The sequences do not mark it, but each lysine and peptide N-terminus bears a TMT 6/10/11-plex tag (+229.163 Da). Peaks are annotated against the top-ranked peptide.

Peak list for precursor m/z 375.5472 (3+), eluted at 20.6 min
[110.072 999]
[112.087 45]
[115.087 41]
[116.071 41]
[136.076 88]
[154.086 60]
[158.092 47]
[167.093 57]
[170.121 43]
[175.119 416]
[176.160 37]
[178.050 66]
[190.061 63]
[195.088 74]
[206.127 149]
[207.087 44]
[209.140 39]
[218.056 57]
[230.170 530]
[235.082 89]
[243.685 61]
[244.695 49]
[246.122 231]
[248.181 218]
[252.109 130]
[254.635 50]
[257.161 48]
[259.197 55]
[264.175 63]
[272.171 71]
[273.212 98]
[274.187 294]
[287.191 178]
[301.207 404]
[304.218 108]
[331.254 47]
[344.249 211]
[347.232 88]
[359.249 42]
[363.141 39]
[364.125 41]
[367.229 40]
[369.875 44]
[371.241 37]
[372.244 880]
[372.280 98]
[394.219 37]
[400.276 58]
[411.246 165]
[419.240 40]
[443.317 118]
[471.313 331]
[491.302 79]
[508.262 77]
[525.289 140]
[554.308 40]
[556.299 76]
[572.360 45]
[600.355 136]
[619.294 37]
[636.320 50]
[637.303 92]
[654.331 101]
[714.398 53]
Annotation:
- 110.072: imm(H)
- 112.087: imm(R-NH3)
- 158.092: y1-NH3
- 175.119: y1
- 206.127: y3^2
- 230.170: tag ion
- 252.109: internal NH
- 254.635: y4-NH3^2
- 257.161: y2-NH3
- 273.212: a1
- 274.187: y2
- 301.207: b1
- 344.249: a2
- 369.875: precursor-NH3^3
- 372.244: b2
- 394.219: y3-NH3
- 411.246: y3
- 443.317: a3
- 471.313: b3
- 508.262: y4-NH3
- 525.289: y4
- 572.360: a4
- 600.355: b4
- 636.320: y5-H2O
- 637.303: y5-NH3
- 654.331: y5
- 714.398: b5
Top candidate: AAVENHVR
Chance of being right: 99%
Alternatives: nothing close
Modified residues: only the fixed ones
Error: -9.2 ppm
Explained intensity: 69%
Backbone bonds with an ion: 7 of 7
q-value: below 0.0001
Measured neutral mass: 1123.620 Da
Residues whose order the peaks leave open: none

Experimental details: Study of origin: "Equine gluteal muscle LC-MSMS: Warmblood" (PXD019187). Taxonomy: Equus caballus. The sample: strain: Warmblood; material: gluteus medius muscle; mixed groups: myofibrillar myopathy and control horses in one TMT10 set; extract: RIPA buffer protein extract, tryptic peptides. Proteolysis was carried out with trypsin. Recorded on Q Exactive HF.